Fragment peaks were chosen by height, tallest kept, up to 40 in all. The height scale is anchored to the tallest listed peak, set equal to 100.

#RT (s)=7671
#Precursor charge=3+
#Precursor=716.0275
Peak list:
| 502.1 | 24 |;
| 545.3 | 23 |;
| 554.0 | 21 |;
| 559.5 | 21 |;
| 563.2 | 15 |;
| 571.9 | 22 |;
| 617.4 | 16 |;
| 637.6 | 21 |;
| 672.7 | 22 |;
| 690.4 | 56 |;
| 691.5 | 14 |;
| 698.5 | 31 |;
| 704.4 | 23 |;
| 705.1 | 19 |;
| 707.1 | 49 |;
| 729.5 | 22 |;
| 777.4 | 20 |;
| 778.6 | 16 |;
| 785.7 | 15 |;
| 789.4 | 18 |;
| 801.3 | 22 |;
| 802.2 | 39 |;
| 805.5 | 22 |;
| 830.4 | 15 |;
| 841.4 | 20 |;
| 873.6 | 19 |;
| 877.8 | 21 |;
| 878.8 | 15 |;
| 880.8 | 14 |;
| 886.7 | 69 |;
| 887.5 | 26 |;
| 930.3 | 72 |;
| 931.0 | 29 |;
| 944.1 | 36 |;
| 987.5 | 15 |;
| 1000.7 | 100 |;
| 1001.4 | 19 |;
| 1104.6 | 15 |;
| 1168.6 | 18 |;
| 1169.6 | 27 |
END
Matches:
#1 LREMSPLWEMAQEGIDIK, 90%
Mods: none | Mass error: +0.4 ppm | Intensity explained: 34% | Bonds covered: 8 of 17 | Residues whose order the peaks leave open: L1-S5, P6-E9, Q12-E13, G14-I15
Marked peaks: {"y5": 545.3, "y7": 802.2, "y8": 873.6, "b5": 617.4, "b9(2+)": 571.9, "b10(2+)": 637.6, "b13(2+)": 801.3, "b15(2+)": 886.7, "b16(2+)": 944.1, "b17(2+)": 1000.7}

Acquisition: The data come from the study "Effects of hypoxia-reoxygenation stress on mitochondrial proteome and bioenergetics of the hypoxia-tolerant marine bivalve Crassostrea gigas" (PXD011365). The material is from Magallana gigas. The sample: material: gill mitochondria; extract: phosphoprotein-enriched mitochondrial proteins. Peptides were produced with trypsin as the protease. Fragmentation by CID. Fragments were measured at unit resolution, so match them within 0.5 m/z.